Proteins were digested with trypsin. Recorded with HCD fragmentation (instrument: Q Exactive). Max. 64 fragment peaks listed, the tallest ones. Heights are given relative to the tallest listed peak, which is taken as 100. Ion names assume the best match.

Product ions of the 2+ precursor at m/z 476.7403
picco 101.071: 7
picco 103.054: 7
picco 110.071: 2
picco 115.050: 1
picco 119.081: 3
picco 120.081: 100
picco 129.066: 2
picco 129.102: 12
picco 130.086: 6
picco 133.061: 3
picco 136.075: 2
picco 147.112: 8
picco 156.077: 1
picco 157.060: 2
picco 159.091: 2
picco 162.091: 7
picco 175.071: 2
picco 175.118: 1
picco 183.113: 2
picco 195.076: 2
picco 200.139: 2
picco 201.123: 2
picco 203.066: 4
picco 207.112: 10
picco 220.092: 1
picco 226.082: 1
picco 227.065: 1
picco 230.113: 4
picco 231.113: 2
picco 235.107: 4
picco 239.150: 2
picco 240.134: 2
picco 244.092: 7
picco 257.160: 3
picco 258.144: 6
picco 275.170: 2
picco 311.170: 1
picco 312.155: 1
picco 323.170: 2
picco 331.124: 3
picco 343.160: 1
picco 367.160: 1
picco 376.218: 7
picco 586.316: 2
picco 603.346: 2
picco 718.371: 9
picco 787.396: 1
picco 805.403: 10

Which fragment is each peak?
101.07 → immonium Q
120.08 → immonium F
129.10 → y1-H2O
130.09 → y1-NH3
147.11 → y1
175.07 → int SD-CO
183.11 → int VT-H2O
201.12 → int VT
203.07 → int SD
207.11 → a2
230.11 → int TQ
235.11 → b2
244.09 → int DQ
257.16 → y2-H2O
258.14 → y2-NH3
275.17 → y2
331.12 → int SDQ
343.16 → int DQV
376.22 → y3
586.32 → y5-NH3
603.35 → y5
718.37 → y6
787.40 → y7-H2O
805.40 → y7

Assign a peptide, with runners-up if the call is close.
FSDQVTQK
Estimated confidence: 0.99
Could also be: none close

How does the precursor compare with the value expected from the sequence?
Error in ppm: -0.1 (calculated m/z 476.7404).